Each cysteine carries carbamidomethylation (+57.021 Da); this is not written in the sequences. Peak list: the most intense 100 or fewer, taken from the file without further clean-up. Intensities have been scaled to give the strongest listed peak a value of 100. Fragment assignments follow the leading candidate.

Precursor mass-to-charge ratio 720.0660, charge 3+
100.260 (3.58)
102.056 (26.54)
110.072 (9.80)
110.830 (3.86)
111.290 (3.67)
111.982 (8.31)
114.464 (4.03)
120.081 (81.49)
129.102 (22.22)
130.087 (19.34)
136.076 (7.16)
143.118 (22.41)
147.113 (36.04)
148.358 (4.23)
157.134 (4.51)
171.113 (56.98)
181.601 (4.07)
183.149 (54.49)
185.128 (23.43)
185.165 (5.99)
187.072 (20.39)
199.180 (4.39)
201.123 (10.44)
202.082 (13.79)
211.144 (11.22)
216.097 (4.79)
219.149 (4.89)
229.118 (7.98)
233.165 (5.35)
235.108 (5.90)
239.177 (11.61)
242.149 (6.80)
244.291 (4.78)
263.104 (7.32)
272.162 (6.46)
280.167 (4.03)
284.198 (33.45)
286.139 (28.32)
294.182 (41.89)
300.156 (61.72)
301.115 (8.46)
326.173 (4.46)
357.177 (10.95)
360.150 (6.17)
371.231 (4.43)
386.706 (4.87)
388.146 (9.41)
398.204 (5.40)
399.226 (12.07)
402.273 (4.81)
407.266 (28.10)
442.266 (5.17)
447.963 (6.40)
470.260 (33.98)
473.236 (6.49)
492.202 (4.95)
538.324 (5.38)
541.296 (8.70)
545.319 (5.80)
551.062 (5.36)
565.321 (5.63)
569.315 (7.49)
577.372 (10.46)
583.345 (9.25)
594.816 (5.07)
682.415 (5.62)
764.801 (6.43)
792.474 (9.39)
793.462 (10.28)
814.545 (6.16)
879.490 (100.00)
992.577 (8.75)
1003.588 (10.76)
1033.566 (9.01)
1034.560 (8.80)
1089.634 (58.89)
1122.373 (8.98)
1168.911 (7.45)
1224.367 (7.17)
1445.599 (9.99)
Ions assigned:
m/z 147.113: y1 +K
m/z 294.182: y2 +F
m/z 407.266: y3 +L
m/z 577.372: y5 +GI
m/z 879.490: y8 +SNT
m/z 992.577: y9 +I
m/z 1089.634: y10 +P
m/z 545.319: y10²⁺
m/z 171.113: b2 +LG
m/z 300.156: b3 +E
m/z 399.226: b4 +V
m/z 470.260: b5 +A
m/z 583.345: b6 +L
m/z 682.415: b7 +V
m/z 129.102: y1-H2O
m/z 130.087: y1-NH3
m/z 143.118: a2
m/z 272.162: a3
m/z 371.231: a4
m/z 442.266: a5
m/z 157.134: int. AL-CO
m/z 183.149: int. PI-CO
m/z 185.128: int. AL
m/z 187.072: int. GE
m/z 201.123: int. IS
m/z 202.082: int. NS
m/z 211.144: int. PI
m/z 216.097: int. NT
m/z 229.118: int. EV
m/z 284.198: int. VAL
m/z 286.139: int. GEV
m/z 301.115: int. ADN
m/z 357.177: int. GEVA
m/z 360.150: int. SNTG
m/z 388.146: int. ADNS
m/z 102.056: Imm-E
m/z 120.081: Imm-F
Putative peptide: LGEVALVADNSPISNTGILFK
Estimated probability: 0.99
PTMs: none | Formula: C97H160N24O31 | Monoisotopic mass: 2157.1681 Da | Precursor mass error: +3.7 ppm | Cleavages seen: 13 of 20 | Protein: Aminopeptidase (TPE_0456, S5ZK53) | Position in protein: 313-333 | Observed mass: 2157.176 Da

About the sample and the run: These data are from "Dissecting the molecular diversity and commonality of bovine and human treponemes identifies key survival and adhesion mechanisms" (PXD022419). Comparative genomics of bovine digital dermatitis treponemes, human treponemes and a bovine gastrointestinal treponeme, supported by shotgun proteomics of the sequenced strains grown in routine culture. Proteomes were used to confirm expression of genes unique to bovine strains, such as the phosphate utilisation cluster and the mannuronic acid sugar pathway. Sample conditions: organism: Treponema pedis; material: cell pellet. The digesting enzyme was trypsin. For these measurements the instrument was Q Exactive.